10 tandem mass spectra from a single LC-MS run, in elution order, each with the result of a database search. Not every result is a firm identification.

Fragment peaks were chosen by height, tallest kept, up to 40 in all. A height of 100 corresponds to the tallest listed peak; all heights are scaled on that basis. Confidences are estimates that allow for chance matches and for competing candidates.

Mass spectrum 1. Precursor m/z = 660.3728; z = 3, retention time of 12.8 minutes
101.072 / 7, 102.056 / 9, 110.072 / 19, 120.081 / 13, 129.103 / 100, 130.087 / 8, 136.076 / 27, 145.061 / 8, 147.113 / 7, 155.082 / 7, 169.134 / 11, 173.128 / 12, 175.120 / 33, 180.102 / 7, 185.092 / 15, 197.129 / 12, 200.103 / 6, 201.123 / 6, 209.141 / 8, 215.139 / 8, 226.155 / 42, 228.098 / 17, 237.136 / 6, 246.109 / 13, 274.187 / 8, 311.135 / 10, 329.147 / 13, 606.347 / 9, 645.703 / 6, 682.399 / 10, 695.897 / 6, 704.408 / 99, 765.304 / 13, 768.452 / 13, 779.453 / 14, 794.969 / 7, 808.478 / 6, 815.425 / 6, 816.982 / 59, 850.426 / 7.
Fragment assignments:
m/z 175.12: y1 +R
m/z 606.35: y11(2+)
m/z 704.41: y13(2+) +PV
m/z 768.45: y14(2+) +K
m/z 816.98: y15(2+) +P
m/z 145.06: b2 +SG
m/z 246.11: b3 +T
m/z 682.40: y6-NH3
m/z 779.45: y7-NH3
m/z 695.90: y13-NH3(2+)
m/z 228.10: b3-H2O
m/z 329.15: b4-H2O
m/z 155.08: internal PG
m/z 169.13: internal PV-CO
m/z 197.13: internal PV
m/z 226.16: internal PK
Ranked matches: {"SGTTPKPVINSTPGRTPLR": "90%"}
Chemical formula: C85H147N27O27 | Error: +0.3 ppm | Explained intensity: 53% | Species: Homo sapiens | Measured neutral mass: 1978.097 Da

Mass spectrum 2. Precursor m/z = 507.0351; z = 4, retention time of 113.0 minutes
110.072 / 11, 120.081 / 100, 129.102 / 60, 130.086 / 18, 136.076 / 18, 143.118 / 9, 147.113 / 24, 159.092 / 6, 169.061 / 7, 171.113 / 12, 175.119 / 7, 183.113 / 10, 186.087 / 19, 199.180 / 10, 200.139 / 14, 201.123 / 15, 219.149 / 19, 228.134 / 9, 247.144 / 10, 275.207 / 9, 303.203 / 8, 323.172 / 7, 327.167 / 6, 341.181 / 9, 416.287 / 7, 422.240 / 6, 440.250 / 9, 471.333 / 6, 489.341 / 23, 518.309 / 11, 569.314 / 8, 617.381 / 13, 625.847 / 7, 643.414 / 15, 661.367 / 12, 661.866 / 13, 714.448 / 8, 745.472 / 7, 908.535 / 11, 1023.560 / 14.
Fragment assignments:
m/z 147.11: y1 +K
m/z 275.21: y2 +K
m/z 518.31: y4 +GW
m/z 617.38: y5 +V
m/z 745.47: y6 +K
m/z 908.54: y7 +Y
m/z 1023.56: y8 +D
m/z 625.85: y10(2+) +NL
m/z 661.37: y11(2+) +A
m/z 171.11: b2 +LG
m/z 129.10: y1-H2O
m/z 130.09: y1-NH3
m/z 341.18: b4-H2O
m/z 440.25: b5-H2O
m/z 143.12: a2
m/z 183.11: internal TV-H2O
m/z 186.09: internal AN
m/z 200.14: internal NL-CO
m/z 201.12: internal TV
m/z 219.15: internal VF-CO
m/z 228.13: internal NL
m/z 247.14: internal VF
m/z 120.08: Imm-F
m/z 136.08: Imm-Y
m/z 159.09: Imm-W
m/z 661.87: y11(2+) isotope
Ranked matches: {"LGSTVFVANLDYKVGWKK": "99%"}
Chemical formula: C96H149N23O25 | Error: +0.9 ppm | Explained intensity: 78% | Species: Homo sapiens | Measured neutral mass: 2024.111 Da

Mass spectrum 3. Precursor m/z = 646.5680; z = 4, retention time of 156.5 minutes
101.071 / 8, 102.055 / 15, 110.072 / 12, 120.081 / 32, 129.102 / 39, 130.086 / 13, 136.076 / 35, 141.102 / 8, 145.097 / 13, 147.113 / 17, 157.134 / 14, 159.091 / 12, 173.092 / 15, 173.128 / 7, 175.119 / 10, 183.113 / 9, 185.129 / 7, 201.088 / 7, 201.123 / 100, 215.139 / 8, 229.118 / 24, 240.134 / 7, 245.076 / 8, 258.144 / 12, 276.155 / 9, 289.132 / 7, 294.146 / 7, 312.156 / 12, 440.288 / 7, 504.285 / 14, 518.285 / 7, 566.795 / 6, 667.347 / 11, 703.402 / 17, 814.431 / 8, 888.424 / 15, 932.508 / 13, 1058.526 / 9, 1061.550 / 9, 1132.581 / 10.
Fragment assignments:
m/z 147.11: y1 +K
m/z 276.16: y2 +E
m/z 518.29: y4 +LE
m/z 703.40: y6 +GK
m/z 932.51: y8 +TQ
m/z 1061.55: y9 +E
m/z 1132.58: y10 +A
m/z 566.80: y10(2+)
m/z 229.12: b2 +DL
m/z 129.10: y1-H2O
m/z 130.09: y1-NH3
m/z 258.14: y2-H2O
m/z 814.43: y7-NH3
m/z 312.16: b3-H2O
m/z 201.12: a2
m/z 145.10: internal TA-CO
m/z 157.13: internal AL-CO
m/z 173.09: internal TA
m/z 185.13: internal AL
m/z 201.09: internal AE
m/z 215.14: internal LT
m/z 245.08: internal DE
m/z 289.13: internal C[Carbamidomethyl]K
m/z 101.07: Imm-Q
m/z 102.06: Imm-E
m/z 136.08: Imm-Y
Ranked matches: {"DLTALC[Carbamidomethyl]KEYDELAETQGKLEEK": "90%"}
Chemical formula: C110H179N27O42S | Error: +0.3 ppm | Explained intensity: 73% | Species: Homo sapiens | Measured neutral mass: 2582.243 Da

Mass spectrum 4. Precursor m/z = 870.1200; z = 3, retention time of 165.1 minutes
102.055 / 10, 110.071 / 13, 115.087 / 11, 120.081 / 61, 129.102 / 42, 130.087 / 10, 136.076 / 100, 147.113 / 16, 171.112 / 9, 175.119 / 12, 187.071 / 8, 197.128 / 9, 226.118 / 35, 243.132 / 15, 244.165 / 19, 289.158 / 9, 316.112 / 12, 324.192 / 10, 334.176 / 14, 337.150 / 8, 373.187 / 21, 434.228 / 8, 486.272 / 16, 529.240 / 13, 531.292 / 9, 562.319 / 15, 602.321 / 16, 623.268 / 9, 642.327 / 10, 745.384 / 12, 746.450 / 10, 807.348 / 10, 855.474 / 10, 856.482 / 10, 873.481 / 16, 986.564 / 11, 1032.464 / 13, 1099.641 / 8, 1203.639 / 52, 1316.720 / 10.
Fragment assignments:
m/z 147.11: y1 +K
m/z 434.23: y4 +ESA
m/z 562.32: y5 +K
m/z 1203.64: y11
m/z 602.32: y11(2+)
m/z 1316.72: y12 +I
m/z 171.11: b2 +LG
m/z 334.18: b3 +Y
m/z 807.35: b8
m/z 1032.46: b10 +PQ
m/z 129.10: y1-H2O
m/z 130.09: y1-NH3
m/z 226.12: internal PQ
m/z 373.19: internal PQF
m/z 486.27: internal PQFI
m/z 529.24: internal PSC[Carbamidomethyl]IA
m/z 642.33: internal PSC[Carbamidomethyl]IAI
m/z 102.06: Imm-E
m/z 120.08: Imm-F
m/z 136.08: Imm-Y
Ranked matches: {"LGYAGN[Deamidated]TEPQFIIPSC[Carbamidomethyl]IAIKESAK": "50%", "LGYAGNTEPQFIIPSC[Carbamidomethyl]IAIKESAK via the M+1 peak": "35%", "LGYAGNTEPQ[Deamidated]FIIPSC[Carbamidomethyl]IAIKESAK": "5%"}
Species: Homo sapiens | Measured neutral mass: 2607.338 Da

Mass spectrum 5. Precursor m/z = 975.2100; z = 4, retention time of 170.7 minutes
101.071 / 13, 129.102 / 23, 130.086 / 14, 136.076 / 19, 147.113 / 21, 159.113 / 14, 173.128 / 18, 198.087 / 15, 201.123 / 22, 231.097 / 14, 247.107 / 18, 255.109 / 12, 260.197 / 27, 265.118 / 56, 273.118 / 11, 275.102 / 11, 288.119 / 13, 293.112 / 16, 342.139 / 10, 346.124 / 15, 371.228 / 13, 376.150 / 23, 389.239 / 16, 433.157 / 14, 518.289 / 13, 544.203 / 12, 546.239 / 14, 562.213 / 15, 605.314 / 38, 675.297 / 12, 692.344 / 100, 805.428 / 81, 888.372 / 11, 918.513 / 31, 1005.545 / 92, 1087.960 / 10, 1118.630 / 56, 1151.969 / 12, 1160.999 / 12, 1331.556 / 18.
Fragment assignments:
m/z 147.11: y1 +K
m/z 260.20: y2 +L
m/z 389.24: y3 +E
m/z 605.31: y5 +SE
m/z 692.34: y6 +S
m/z 805.43: y7 +L
m/z 918.51: y8 +L
m/z 1005.55: y9 +S
m/z 1118.63: y10 +I
m/z 293.11: b2 +EY
m/z 129.10: y1-H2O
m/z 130.09: y1-NH3
m/z 371.23: y3-H2O
m/z 275.10: b2-H2O
m/z 376.15: b3-H2O
m/z 562.21: b5-H2O
m/z 675.30: b6-H2O
m/z 1087.96: b20-H2O(2+)
m/z 1331.56: b25-H2O(2+)
m/z 265.12: a2
m/z 173.13: internal SL-CO
m/z 201.12: internal SL
m/z 231.10: internal TE
m/z 255.11: internal QSG-H2O
m/z 273.12: internal QSG
m/z 288.12: internal TEG
m/z 346.12: internal SEE
m/z 433.16: internal SSEE
m/z 101.07: Imm-Q
m/z 136.08: Imm-Y
Ranked matches: {"EYTEGLTEAKEDDDGDHSSLQSGQSVISLLSSEELK via the M+1 peak": "90%"}
Chemical formula: C162H258N42O69 | Explained intensity: 86% | Species: Homo sapiens | Measured neutral mass: 3896.811 Da (M+1 peak)

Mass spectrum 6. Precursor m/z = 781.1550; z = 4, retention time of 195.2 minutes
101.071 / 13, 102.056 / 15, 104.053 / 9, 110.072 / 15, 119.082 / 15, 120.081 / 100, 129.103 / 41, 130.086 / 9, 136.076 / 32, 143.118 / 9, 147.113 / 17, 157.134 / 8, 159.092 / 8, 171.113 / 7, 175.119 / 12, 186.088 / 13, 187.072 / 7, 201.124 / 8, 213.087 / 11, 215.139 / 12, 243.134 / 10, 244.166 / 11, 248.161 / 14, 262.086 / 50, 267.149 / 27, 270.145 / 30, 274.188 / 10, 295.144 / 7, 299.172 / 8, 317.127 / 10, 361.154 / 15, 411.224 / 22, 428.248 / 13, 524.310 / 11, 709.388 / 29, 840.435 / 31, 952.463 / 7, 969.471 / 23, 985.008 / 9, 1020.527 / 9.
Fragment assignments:
m/z 147.11: y1 +K
m/z 248.16: y2 +T
m/z 411.22: y3 +Y
m/z 524.31: y4 +I
m/z 709.39: y6 +GQ
m/z 840.44: y7 +M
m/z 969.47: y8 +E
m/z 262.09: b2 +TC[Carbamidomethyl]
m/z 361.15: b3 +V
m/z 985.01: b18(2+)
m/z 1020.53: b19(2+) +A
m/z 129.10: y1-H2O
m/z 130.09: y1-NH3
m/z 143.12: internal GL-CO
m/z 171.11: internal GL
m/z 186.09: internal GQ
m/z 187.07: internal EG
m/z 201.12: internal LS
m/z 213.09: internal PD
m/z 215.14: internal LE-CO
m/z 243.13: internal LE
m/z 299.17: internal GQI
m/z 317.13: internal MGQ
m/z 101.07: Imm-Q
m/z 102.06: Imm-E
m/z 104.05: Imm-M
m/z 136.08: Imm-Y
Ranked matches: {"TC[Carbamidomethyl]VPDLSDKRLEVVGLEGAIEMGQIYTK": "90%"}
Chemical formula: C135H225N35O45S2 | Error: +2.4 ppm | Explained intensity: 63% | Species: Homo sapiens | Measured neutral mass: 3120.591 Da

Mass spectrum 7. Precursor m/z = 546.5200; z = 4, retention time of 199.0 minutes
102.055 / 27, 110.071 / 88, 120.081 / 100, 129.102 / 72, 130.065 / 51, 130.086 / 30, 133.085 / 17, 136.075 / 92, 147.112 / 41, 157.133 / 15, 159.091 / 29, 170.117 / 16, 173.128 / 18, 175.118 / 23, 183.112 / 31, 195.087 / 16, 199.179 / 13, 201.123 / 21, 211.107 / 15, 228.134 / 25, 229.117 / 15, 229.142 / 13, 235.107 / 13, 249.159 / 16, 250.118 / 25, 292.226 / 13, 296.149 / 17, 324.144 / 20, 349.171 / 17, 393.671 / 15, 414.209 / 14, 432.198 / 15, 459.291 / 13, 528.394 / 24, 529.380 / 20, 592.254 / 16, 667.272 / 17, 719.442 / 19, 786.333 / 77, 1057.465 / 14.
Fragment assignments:
m/z 147.11: y1 +K
m/z 349.17: y3 +SD
m/z 592.25: y5 +QD
m/z 786.33: y7 +GH
m/z 393.67: y7(2+)
m/z 228.13: b2 +LN
m/z 414.21: b6(2+)
m/z 129.10: y1-H2O
m/z 130.09: y1-NH3
m/z 211.11: b2-NH3
m/z 195.09: internal GH
m/z 201.12: internal VE-CO
m/z 229.12: internal VE
m/z 296.15: internal HW-CO
m/z 324.14: internal HW
m/z 102.06: Imm-E
m/z 110.07: Imm-H
m/z 136.08: Imm-Y
m/z 159.09: Imm-W
Ranked matches: {"LNYIHWVEDLIGHQDSDK via the M+1 peak": "90%"}
Chemical formula: C98H144N26O31 | Explained intensity: 57% | Species: Homo sapiens | Measured neutral mass: 2182.051 Da (M+1 peak)

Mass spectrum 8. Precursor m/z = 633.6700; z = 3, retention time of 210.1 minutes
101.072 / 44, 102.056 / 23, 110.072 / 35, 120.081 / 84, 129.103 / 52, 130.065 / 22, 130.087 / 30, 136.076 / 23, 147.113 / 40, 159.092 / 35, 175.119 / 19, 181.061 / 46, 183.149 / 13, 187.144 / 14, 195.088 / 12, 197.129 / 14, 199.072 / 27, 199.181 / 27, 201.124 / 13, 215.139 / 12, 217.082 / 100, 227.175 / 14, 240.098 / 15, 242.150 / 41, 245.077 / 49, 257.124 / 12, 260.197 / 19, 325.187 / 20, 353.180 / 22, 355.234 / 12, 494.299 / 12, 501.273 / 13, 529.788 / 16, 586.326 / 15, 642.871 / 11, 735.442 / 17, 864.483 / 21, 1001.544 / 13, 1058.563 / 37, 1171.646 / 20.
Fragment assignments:
m/z 147.11: y1 +K
m/z 260.20: y2 +L
m/z 494.30: y4 +SF
m/z 735.44: y6 +LQ
m/z 864.48: y7 +E
m/z 1001.54: y8 +H
m/z 501.27: y8(2+)
m/z 1058.56: y9 +G
m/z 529.79: y9(2+)
m/z 1171.65: y10 +L
m/z 586.33: y10(2+)
m/z 642.87: y11(2+) +L
m/z 245.08: b2 +DE
m/z 129.10: y1-H2O
m/z 130.09: y1-NH3
m/z 217.08: a2
m/z 195.09: internal GH
m/z 199.18: internal LL-CO
m/z 227.18: internal LL
m/z 242.15: internal LQ
m/z 257.12: internal QGA
m/z 355.23: internal GALL
m/z 101.07: Imm-Q
m/z 102.06: Imm-E
m/z 110.07: Imm-H
m/z 120.08: Imm-F
Ranked matches: {"DEQGALLLGHELQSFLK via the M+1 peak": "65%", "DEQ[Deamidated]GALLLGHELQSFLK": "20%"}
A deamidated peptide is hard to tell from a heavier isotope of the unmodified one.
Species: Homo sapiens | Measured neutral mass: 1897.988 Da (M+1 peak)

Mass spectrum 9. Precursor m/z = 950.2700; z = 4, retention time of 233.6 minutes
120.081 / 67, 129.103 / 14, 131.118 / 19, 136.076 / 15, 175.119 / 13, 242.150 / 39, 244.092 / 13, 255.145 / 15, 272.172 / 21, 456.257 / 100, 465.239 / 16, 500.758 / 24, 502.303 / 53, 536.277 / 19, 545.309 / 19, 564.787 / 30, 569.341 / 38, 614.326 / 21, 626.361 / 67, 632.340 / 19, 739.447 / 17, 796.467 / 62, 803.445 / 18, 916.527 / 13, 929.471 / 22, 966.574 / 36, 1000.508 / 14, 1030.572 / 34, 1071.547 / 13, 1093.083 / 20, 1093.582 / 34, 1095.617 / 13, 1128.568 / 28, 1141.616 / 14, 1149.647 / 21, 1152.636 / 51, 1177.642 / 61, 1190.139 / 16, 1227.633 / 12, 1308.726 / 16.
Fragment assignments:
m/z 175.12: y1 +R
m/z 272.17: y2 +P
m/z 456.26: y4 +PS
m/z 569.34: y5 +L
m/z 626.36: y6 +G
m/z 739.45: y7 +L
m/z 796.47: y8 +G
m/z 966.57: y10 +GL
m/z 1095.62: y11 +E
m/z 1152.64: y12 +G
m/z 1308.73: y14 +GV
m/z 1093.08: y24(2+)
m/z 1141.62: y25(2+) +P
m/z 1190.14: y26(2+) +P
m/z 242.15: b2 +LQ
m/z 255.15: y2-NH3
m/z 244.09: internal GEG
m/z 502.30: internal PPPPL
m/z 545.31: internal PPPPGV
m/z 120.08: Imm-F
m/z 1093.58: y24(2+) isotope
Ranked matches: {"LQPPPPLPFGLGGFPPPPGVSPAEAAGVGEGLGLGLPSPR via the M+1 peak": "90%"}
Chemical formula: C178H274N44O48 | Explained intensity: 64% | Species: Homo sapiens | Measured neutral mass: 3797.051 Da (M+1 peak)

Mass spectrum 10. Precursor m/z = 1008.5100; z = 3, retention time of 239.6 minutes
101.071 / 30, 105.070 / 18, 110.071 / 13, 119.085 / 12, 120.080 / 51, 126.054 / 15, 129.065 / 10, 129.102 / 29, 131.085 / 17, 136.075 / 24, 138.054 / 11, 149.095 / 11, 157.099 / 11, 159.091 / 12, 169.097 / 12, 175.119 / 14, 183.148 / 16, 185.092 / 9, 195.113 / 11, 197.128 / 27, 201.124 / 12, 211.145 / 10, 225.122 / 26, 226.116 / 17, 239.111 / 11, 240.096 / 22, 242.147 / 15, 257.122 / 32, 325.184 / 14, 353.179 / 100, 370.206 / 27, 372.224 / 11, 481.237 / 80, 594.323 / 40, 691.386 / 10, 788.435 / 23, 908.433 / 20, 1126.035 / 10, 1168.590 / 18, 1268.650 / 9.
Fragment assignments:
m/z 372.22: y3 +PQK
m/z 691.39: y5 +RY
m/z 908.43: y7 +GC[Carbamidomethyl]
m/z 1168.59: y9 +FL
m/z 242.15: b2 +QL
m/z 370.21: b3 +Q
m/z 129.10: y1-H2O
m/z 225.12: b2-NH3
m/z 353.18: b3-NH3
m/z 481.24: b4-NH3
m/z 594.32: b5-NH3
m/z 101.07: a1
m/z 201.12: internal IS
m/z 226.12: internal PQ
m/z 257.12: internal QQ
m/z 110.07: Imm-H
m/z 120.08: Imm-F
m/z 136.08: Imm-Y
m/z 159.09: Imm-W
Ranked matches: {"QLQQLISFSMAWANHVFLGC[Carbamidomethyl]RYPQK via the M+1 peak": "80%", "QLQQLISFSMAWAN[Deamidated]HVFLGC[Carbamidomethyl]RYPQK": "5%"}
Species: Homo sapiens | Measured neutral mass: 3022.508 Da (M+1 peak)

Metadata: Organism(s): Homo sapiens. Recorded for this sample: material: peripheral blood mononuclear cells; treatment: untreated control; extract: nuclear proteins; method: Q Exactive LC-MS/MS. Digestion was done with trypsin. Precursor fragmentation: HCD.